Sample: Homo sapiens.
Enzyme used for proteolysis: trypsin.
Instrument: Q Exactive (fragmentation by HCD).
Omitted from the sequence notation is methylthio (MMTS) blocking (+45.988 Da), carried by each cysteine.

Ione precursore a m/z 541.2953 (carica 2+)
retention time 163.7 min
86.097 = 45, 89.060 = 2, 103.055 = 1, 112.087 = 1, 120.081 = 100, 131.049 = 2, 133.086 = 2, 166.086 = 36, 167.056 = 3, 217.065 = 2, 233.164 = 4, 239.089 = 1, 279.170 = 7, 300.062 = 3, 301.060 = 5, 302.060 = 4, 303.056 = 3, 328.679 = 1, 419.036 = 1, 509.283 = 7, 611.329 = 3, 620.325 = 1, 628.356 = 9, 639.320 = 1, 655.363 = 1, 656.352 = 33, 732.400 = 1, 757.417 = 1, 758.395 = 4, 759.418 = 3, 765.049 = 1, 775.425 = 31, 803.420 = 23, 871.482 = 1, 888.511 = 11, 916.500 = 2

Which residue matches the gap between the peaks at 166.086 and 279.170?
The peaks are 113.084 apart, matching leucine or isoleucine (L/I) with residue mass 113.084.

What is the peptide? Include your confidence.
1) RPPSAFFLF, probability 0.95

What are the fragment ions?
immonium L/I = 86.097; immonium R-NH3 = 112.087; immonium F = 120.081; y1 = 166.086; y2 = 279.170; b6++ = 328.679; b5 = 509.283; a6 = 628.356; b6-NH3 = 639.320; b6 = 656.352; a7 = 775.425; b7 = 803.420; a8 = 888.511; b8 = 916.500

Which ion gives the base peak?
m/z 120.081 is labelled immonium F, which refers to the immonium ion of phenylalanine.